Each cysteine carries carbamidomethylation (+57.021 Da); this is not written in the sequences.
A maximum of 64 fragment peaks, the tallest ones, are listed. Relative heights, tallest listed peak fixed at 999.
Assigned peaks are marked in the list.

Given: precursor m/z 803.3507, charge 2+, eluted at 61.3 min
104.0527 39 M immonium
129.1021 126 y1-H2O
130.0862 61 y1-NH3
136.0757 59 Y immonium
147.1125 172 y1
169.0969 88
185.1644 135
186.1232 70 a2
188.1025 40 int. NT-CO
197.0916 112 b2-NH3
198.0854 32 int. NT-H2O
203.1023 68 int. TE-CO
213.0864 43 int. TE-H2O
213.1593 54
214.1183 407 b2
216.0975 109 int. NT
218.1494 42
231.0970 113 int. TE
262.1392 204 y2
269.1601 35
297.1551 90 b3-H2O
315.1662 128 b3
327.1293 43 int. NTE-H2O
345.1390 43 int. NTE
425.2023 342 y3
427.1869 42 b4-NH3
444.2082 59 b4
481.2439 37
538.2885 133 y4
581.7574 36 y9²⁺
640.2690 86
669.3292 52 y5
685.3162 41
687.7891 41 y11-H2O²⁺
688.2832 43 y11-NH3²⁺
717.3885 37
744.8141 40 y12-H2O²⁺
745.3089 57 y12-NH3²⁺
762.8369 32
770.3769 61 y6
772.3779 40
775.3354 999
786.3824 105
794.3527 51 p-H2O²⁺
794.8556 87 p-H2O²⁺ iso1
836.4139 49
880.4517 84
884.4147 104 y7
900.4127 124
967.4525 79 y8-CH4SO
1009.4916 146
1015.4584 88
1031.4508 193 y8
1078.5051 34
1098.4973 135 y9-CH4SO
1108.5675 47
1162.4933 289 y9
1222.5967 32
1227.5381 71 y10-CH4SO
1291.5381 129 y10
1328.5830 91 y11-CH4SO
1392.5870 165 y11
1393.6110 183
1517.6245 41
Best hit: VNTEMM(+15.99)NTMIYDK (prob. 0.65); alternatively VNTEM(+15.99)MNTMIYDK (prob. 0.20); alternatively VNTEMMNTM(+15.99)IYDK (prob. 0.15)
The peaks do not settle the modification site.
Observed mass: 1604.687 Da

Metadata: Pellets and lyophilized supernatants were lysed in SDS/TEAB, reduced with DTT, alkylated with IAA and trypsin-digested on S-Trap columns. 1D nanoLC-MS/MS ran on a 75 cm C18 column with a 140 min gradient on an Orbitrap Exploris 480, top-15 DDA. Digest: trypsin. Instrument: Orbitrap Exploris 480; fragmentation: HCD.